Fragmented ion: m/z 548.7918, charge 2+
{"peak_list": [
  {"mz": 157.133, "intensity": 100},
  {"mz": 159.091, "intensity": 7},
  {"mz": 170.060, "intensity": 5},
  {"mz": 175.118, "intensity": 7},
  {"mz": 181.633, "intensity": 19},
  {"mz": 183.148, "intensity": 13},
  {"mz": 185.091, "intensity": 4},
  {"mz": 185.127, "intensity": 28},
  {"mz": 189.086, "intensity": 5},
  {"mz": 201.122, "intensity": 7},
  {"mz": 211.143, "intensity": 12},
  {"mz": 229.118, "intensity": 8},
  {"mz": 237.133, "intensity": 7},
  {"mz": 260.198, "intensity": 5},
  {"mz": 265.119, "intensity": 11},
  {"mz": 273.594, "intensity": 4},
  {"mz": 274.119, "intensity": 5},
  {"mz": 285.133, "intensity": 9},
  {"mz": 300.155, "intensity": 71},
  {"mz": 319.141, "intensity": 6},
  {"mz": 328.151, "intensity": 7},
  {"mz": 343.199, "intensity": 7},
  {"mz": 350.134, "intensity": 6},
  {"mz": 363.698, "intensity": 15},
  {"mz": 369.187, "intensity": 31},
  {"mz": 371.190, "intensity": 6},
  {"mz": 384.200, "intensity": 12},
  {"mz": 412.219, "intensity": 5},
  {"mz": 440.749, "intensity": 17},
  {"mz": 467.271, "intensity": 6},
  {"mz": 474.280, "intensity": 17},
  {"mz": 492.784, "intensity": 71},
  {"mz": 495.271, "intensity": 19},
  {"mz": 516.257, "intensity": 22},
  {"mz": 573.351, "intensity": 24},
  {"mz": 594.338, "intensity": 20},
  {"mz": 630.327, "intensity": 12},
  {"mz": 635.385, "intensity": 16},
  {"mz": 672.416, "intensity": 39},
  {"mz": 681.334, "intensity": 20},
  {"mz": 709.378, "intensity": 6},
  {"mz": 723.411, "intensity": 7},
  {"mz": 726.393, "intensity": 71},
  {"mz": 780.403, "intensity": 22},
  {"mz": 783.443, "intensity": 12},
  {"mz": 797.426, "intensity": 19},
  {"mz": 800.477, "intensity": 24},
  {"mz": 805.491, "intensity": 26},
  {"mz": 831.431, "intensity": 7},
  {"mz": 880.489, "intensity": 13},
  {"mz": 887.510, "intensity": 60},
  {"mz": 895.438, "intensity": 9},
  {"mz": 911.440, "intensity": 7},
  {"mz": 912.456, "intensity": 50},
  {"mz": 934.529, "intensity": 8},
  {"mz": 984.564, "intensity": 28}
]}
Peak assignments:
mz,ion
157.133,a2
726.393,y6
300.155,b3
912.456,y8
369.187,y3
185.127,b2
780.403,y7-NH3
516.257,y4
594.338,internal-PIFHV
797.426,y7
495.271,internal-PIFH
363.698,y6++
183.148,internal-PI-CO
211.143,internal-PI
384.200,internal-FHV
895.438,y8-NH3
285.133,internal-FH
229.118,internal-ID
343.199,a4
237.133,internal-HV
201.122,internal-ID-CO
709.378,y6-NH3
371.190,b4
Proposed peptide: AIDAPIFHVN (99%)
Mods: none
Molecular formula: C51H77N13O14
Calculated monoisotopic mass: 1095.5713 Da
Explained intensity: 53%
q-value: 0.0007
Observed mass: 1095.569 Da
Cleavage: one end was not made by the enzyme
Residues the ladder does not order: A1-I2, P5-I6, H8-N10

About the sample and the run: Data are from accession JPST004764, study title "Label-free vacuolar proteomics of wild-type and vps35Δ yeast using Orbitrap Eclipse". The material is from Saccharomyces cerevisiae. The sample: strain: BY4741; material: isolated vacuoles; genotype: wild type; time: stationary phase. The protease used was trypsin. The fragmentation method was HCD, and the measurements were made on Orbitrap Eclipse.